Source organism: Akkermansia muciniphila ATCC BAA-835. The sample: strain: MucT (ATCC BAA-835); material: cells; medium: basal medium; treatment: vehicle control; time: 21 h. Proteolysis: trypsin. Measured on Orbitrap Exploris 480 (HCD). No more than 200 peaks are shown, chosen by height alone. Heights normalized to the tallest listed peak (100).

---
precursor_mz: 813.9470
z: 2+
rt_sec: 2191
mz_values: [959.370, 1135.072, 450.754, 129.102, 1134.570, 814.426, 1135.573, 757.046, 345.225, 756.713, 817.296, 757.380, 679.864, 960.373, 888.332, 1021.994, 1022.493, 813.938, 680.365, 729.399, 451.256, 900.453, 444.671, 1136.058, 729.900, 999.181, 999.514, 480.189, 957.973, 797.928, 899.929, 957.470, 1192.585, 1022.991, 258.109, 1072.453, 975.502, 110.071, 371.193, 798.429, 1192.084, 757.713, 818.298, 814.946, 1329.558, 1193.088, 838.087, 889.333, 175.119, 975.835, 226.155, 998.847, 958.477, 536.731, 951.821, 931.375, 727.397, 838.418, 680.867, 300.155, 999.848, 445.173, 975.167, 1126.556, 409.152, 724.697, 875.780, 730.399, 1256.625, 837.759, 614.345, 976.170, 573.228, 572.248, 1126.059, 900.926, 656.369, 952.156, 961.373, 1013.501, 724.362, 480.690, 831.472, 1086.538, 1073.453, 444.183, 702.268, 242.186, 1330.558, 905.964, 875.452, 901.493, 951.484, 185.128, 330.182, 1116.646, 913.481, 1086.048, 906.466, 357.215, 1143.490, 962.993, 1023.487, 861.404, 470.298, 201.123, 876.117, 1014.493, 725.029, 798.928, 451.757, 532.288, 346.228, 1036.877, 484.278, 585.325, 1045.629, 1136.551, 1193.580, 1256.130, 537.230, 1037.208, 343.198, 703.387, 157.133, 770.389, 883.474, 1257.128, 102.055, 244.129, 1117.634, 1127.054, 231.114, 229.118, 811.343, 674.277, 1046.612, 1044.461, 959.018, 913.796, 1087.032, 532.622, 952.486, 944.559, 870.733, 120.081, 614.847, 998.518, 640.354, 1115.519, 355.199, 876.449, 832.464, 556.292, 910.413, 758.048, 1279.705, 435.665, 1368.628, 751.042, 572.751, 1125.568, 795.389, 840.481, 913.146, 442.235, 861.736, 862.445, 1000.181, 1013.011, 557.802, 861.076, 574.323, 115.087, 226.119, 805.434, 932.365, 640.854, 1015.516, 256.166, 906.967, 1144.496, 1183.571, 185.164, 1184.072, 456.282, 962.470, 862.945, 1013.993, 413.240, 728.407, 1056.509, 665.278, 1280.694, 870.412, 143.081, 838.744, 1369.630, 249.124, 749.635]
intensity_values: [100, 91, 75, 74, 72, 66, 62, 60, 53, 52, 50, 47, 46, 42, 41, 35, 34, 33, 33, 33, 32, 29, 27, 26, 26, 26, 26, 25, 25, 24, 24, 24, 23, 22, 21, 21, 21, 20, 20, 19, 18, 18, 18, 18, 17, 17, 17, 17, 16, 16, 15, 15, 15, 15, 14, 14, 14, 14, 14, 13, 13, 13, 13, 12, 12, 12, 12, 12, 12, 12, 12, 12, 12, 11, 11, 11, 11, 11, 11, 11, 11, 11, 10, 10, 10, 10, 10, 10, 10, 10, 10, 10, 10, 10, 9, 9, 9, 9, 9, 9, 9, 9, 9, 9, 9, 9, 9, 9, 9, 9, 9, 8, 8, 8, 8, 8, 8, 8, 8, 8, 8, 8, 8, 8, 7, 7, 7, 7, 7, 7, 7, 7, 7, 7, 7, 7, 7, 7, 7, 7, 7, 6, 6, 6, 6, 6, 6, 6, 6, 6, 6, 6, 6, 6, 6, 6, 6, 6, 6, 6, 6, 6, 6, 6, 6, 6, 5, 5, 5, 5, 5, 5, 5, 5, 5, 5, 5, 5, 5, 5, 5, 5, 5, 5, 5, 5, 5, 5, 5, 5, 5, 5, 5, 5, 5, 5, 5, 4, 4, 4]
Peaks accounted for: 175.119 -> y1, 703.387 -> y6, 831.472 -> y7, 944.559 -> y8, 1116.646 -> y10, 1279.705 -> y11, 640.354 -> y11^2, 249.124 -> b2, 231.114 -> b2-H2O, 330.182 -> b3-H2O, 805.434 -> p-NH3^2, 102.055 -> imm E, 120.081 -> imm F, 640.854 -> y11^2+i
Plausible peptides:
- FTVYATLKEALQSR, 90%
Monoisotopic mass: 1625.8777 Da
Precursor error: +1.1 ppm
Share of listed intensity explained: 4%
Backbone bonds with an ion: 7 of 13
Source protein: ABC transporter related (Amuc_0672, B2UPX4)
Location: 109-122
Organism: Akkermansia muciniphila
Precursor neutral mass: 1625.879 Da